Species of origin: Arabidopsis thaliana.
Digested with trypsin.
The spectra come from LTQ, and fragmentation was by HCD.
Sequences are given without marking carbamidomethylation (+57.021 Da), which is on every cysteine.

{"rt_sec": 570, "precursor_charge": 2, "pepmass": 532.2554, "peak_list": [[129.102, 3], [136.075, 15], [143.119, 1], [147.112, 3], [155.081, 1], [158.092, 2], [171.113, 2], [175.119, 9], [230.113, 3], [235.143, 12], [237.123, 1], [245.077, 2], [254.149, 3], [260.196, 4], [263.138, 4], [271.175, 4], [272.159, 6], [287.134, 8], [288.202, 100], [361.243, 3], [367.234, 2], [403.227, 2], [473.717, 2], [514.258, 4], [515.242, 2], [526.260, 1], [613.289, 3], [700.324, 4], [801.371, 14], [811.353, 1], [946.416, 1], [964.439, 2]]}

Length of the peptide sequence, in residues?
9 residues.

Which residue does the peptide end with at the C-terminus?
That is arginine (R).

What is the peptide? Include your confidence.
{"VYTSSTSYR": "99%"}

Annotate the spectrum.
imm. Y	136.075
y1-NH3	158.092
y1	175.119
a2	235.143
b2	263.138
y8-H2O++	473.717
y4	526.260
y5	613.289
y6	700.324
y7	801.371
y8-H2O	946.416
y8	964.439

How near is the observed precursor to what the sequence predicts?
The m/z should be 532.2564 in theory, so the error is -1.8 ppm.